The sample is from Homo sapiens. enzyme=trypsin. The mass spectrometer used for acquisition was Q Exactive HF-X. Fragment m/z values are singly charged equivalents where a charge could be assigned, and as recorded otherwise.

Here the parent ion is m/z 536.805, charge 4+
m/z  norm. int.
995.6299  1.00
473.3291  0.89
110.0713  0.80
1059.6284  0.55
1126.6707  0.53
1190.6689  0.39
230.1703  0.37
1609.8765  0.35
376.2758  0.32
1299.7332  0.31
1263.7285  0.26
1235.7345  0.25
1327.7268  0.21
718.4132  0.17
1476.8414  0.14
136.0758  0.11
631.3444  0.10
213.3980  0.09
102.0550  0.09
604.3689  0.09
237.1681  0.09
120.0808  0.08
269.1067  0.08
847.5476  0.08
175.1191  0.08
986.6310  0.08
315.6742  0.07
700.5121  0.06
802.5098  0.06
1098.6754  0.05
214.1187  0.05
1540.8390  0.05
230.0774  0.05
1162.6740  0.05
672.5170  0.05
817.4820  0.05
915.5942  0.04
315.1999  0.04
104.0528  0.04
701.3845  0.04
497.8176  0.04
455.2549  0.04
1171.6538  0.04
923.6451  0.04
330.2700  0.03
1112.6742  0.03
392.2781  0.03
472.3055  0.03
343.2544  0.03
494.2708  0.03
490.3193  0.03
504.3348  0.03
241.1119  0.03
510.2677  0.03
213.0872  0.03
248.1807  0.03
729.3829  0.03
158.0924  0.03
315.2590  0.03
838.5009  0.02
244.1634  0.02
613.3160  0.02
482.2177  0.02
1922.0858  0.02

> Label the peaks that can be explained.
- 104.05: Imm-M
- 110.07: Imm-H
- 213.09: PD internal
- 214.12: VN internal
- 230.17: intact tag
- 237.17: y2++
- 241.11: MH-CO internal
- 269.11: MH internal
- 315.26: a1+
- 343.25: b1+
- 376.28: y1+
- 473.33: y2+
- 482.22: MHVN internal
- 604.37: y3+
- 672.52: a2+
- 700.51: b2+
- 701.38: y4-NH3+
- 718.41: y4+
- 817.48: y5+
- 847.55: b3+
- 995.63: b5-CH4SO+
- 1059.63: b5+
- 1126.67: b6-CH4SO+
- 1162.67: a6+
- 1190.67: b6+
- 1263.73: b7-CH4SO+
- 1299.73: a7+
- 1327.73: b7+
- 1476.84: b9-CH4SO+
- 1540.84: b9+

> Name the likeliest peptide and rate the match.
(+229.16)-LK(+229.16)M(+15.99)PDMHVNMPK(+229.16)
Conf.: high
Not ruled out: none